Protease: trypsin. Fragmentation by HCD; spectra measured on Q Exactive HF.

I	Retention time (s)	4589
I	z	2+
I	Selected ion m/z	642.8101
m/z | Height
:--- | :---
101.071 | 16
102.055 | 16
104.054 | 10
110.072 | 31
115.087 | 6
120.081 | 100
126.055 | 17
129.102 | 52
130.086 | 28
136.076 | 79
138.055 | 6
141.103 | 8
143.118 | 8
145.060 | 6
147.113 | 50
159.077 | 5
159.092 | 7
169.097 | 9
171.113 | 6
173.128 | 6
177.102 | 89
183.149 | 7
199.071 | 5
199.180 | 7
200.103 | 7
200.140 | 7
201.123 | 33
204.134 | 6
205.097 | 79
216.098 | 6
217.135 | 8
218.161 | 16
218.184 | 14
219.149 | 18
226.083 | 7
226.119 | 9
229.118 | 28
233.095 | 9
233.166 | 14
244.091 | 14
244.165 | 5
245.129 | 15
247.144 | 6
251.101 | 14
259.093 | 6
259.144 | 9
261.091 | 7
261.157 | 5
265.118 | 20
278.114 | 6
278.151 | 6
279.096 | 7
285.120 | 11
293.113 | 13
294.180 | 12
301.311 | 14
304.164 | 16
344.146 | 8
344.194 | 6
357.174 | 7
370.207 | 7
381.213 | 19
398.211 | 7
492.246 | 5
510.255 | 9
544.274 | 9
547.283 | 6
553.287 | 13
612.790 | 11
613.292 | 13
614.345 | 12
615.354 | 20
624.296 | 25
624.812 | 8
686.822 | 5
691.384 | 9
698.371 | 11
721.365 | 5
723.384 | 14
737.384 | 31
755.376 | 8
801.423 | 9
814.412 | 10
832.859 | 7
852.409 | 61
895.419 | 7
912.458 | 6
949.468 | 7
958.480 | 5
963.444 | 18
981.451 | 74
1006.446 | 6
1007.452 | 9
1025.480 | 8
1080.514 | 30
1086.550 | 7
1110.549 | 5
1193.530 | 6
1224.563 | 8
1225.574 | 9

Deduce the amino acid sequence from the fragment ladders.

The 2+ precursor at m/z 642.8101 corresponds to a neutral mass of 1283.606 Da.

y ions: C-terminus first, starting mass water plus a proton (19.018):
y1 147.113: +128.095 = K
y2 294.180: +147.067 = F
y3 381.213: +87.033 = S
y4 510.255: +129.042 = E
y5 624.296: +114.041 = N
y6 737.384: +113.088 = L/I
y7 852.409: +115.025 = D
y8 981.451: +129.042 = E
y9 1080.514: +99.063 = V
Spacing between the final y ion and MH+: 204.10 = possibly F + G (order not shown)

b series from the N-terminal end, starting value H+ (1.007):
b2 205.097: +204.090 = possibly F + G (order not shown)
b3 304.164: +99.067 = V

Sequence with mass gaps: (204.090 Da)VEDLNESFK. Any L could be I.

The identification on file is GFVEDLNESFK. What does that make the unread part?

204.090: GF, 204.090 by calculation
Peptide mass: 1283.603 Da (calculated).

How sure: near certain
Ions assigned: {"y1": 147.113, "y2": 294.180, "y3": 381.213, "y4": 510.255, "y5": 624.296, "y6": 737.384, "y7": 852.409, "y8": 981.451, "y9": 1080.514, "b2": 205.097, "b3": 304.164, "y1-18": 129.102, "y1-17": 130.086, "y4-18": 492.246, "y8-18": 963.444, "a2": 177.102, "int VE-28": 201.123, "int NE-28": 216.098, "int FV-28": 219.149, "int NE-18": 226.083, "int VE": 229.118, "int NE": 244.091, "int FV": 247.144, "int VED": 344.146, "int LNE": 357.174, "immonium E": 102.055, "immonium F": 120.081}